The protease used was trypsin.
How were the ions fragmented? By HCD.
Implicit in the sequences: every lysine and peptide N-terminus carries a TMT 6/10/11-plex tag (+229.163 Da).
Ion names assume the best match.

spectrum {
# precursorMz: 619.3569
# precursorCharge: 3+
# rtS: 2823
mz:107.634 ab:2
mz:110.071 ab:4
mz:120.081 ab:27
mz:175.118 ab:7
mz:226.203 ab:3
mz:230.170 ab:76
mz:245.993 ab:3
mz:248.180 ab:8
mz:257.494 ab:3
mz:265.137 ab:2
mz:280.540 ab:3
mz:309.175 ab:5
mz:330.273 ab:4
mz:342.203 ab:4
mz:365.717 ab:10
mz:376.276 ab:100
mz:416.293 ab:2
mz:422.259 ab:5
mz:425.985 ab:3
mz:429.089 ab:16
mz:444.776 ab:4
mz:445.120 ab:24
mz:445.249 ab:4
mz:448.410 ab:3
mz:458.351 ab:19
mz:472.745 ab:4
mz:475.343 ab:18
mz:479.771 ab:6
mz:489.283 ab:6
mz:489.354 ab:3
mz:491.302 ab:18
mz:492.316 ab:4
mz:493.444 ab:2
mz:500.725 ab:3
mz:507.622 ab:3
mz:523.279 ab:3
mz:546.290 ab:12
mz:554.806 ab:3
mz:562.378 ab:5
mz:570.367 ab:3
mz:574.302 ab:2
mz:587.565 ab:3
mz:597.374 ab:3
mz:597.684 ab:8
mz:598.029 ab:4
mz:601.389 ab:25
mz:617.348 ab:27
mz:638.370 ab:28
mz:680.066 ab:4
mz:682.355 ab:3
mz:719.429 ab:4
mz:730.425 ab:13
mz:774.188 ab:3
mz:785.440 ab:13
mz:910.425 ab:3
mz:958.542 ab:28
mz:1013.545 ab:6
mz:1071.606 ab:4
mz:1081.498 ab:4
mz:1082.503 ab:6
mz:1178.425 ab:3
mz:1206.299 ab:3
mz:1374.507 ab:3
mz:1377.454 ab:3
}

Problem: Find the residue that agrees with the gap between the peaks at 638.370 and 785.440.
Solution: Gap: 147.070 | Match: phenylalanine (F) | Residue mass: 147.068

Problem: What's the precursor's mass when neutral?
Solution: 1855.049 Da; that is (m/z − 1.00728) times 3.

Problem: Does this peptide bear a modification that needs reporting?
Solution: Negative.

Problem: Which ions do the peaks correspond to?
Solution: 376.28 [y_1], 230.17 [tag ion], 958.54 [b_7], 638.37 [y_3], 120.08 [Imm-F], 617.35 [b_4], 491.30 [y_2], 730.43 [b_5], 785.44 [y_4], 1013.55 [y_6], 489.28 [b_3], 1071.61 [b_8], 342.20 [internal ILD], 554.81 [y_7-H2O++]

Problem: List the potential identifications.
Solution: STAQILDLFFDK, 0.90

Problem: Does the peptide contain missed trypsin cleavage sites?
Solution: No missed sites.